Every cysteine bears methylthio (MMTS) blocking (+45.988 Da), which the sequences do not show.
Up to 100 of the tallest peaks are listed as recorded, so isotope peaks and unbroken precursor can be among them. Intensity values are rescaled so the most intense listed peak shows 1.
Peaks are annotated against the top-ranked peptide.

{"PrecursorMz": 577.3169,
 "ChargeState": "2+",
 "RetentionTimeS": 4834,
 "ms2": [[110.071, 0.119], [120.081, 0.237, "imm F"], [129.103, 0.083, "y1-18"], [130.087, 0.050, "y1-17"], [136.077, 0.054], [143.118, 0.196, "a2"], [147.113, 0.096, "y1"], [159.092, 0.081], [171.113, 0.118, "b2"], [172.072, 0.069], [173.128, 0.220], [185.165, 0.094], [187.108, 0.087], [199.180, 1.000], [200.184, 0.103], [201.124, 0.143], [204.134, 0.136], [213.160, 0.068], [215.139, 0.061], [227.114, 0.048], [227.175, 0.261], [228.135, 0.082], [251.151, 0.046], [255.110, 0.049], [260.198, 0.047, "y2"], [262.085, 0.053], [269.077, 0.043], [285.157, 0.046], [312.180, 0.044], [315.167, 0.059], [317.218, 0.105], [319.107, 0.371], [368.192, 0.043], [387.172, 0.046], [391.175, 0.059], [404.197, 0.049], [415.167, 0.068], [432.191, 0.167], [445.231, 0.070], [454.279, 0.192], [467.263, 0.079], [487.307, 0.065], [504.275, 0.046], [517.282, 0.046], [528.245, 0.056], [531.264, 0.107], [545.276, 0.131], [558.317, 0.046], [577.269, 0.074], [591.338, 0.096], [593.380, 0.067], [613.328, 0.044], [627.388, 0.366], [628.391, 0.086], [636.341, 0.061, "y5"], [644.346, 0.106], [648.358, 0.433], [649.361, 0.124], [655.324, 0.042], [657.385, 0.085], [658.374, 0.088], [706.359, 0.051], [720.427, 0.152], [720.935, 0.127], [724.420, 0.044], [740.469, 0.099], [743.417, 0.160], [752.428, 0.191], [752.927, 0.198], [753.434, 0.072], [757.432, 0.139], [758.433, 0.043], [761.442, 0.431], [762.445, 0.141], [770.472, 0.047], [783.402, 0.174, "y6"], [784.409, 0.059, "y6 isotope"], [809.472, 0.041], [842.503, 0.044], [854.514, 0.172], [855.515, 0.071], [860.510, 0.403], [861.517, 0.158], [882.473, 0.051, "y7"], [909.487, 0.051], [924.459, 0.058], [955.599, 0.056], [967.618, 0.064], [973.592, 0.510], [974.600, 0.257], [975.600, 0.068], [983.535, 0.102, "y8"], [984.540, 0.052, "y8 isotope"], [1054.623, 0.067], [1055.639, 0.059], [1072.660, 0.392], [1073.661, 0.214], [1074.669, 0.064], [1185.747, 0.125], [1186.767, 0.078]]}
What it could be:
1) AVTVFFNDIK (very likely, 90%)
Mods: none; Chemical formula: C55H84N12O15; Theoretical neutral mass: 1152.6179 Da; Precursor error: +1.2 ppm; Protein: Monocarboxylate transporter 2 (Slc16a7, Q63344); Stretches of unproven order: A1-V2, F6-D8

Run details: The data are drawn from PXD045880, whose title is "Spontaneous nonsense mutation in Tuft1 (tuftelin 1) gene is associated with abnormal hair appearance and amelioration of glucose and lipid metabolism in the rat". Derived from Rattus norvegicus. Sample details: strain: BXH6 recombinant inbred; material: liver; genotype: wild type. The digestion used trypsin. Instrument: Orbitrap Exploris 480, HCD.